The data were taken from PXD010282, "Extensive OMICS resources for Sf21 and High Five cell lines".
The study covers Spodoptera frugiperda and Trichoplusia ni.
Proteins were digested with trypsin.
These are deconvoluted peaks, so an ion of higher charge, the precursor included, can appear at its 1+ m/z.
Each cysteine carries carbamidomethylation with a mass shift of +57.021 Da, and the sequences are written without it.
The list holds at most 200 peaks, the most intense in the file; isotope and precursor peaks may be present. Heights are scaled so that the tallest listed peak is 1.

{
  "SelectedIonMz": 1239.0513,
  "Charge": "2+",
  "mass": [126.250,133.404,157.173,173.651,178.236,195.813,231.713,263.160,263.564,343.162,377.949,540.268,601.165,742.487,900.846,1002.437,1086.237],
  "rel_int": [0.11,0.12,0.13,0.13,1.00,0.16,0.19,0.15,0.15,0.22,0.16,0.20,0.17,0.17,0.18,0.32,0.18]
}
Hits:
1) [Acetyl]-SNVNTGELLDFQDYSPDHNNR (60%)
Labelled peaks: 1002.437 -> y8, 343.162 -> b3, 540.268 -> y4